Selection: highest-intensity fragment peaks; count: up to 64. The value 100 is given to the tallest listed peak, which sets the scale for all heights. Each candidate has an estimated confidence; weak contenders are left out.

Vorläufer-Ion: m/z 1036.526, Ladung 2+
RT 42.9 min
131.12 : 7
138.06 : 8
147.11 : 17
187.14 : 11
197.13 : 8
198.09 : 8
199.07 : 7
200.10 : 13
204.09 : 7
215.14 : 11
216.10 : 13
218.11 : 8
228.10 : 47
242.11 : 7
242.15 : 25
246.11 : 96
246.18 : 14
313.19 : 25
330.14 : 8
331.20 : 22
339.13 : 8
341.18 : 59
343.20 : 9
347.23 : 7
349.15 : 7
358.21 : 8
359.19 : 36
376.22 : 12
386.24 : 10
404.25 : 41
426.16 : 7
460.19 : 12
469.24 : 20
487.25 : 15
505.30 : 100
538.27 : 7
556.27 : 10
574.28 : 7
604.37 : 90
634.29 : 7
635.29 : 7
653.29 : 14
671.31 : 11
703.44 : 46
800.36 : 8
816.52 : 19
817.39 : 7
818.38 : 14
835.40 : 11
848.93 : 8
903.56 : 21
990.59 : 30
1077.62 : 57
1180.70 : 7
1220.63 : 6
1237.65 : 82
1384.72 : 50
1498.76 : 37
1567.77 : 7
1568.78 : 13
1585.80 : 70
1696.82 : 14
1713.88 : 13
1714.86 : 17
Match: SGTLQSNFC(+57.02)SSSLVVTGTVK (99%)
Modified residues: carbamidomethylation on C9 | Elemental formula: C87H146N24O32S | Calculated monoisotopic mass: 2071.0256 Da | Share of listed intensity explained: 83% | Protein: Procollagen C-endopeptidase enhancer 1 (Pcolce, Q61398) | Position in protein: 348-367 | Species: Mus musculus | Precursor neutral mass: 2071.037 Da
Fragment annotation:
| m/z | ion |
|---|---|
| 147.11 | y1 |
| 246.18 | y2 |
| 347.23 | y3 |
| 404.25 | y4 |
| 505.30 | y5 |
| 604.37 | y6 |
| 703.44 | y7 |
| 816.52 | y8 |
| 903.56 | y9 |
| 990.59 | y10 |
| 1077.62 | y11 |
| 1237.65 | y12 |
| 1384.72 | y13 |
| 1498.76 | y14 |
| 1585.80 | y15 |
| 246.11 | b3 |
| 359.19 | b4 |
| 487.25 | b5 |
| 574.28 | b6 |
| 835.40 | b8 |
| 386.24 | y4-H2O |
| 1220.63 | y12-NH3 |
| 1696.82 | y16-NH3 |
| 228.10 | b3-H2O |
| 341.18 | b4-H2O |
| 469.24 | b5-H2O |
| 556.27 | b6-H2O |
| 671.31 | b7-NH3 |
| 817.39 | b8-H2O |
| 218.11 | a3 |
| 331.20 | a4 |
| 187.14 | TL-CO internal |
| 197.13 | TL-H2O internal |
| 198.09 | QS-H2O internal |
| 215.14 | TL internal |
| 216.10 | QS internal |
| 242.15 | LQ internal |
| 330.14 | QSN internal |
| 343.20 | TLQ internal |
| 349.15 | SNF internal |

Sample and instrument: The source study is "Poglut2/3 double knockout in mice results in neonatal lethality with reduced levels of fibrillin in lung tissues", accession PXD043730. The sample is from Mus musculus. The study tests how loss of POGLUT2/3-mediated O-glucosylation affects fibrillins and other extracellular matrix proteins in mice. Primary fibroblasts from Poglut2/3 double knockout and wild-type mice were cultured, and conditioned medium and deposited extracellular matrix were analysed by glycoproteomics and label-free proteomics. The proteins had been digested by trypsin. Fragmentation: HCD; instrument: Q Exactive.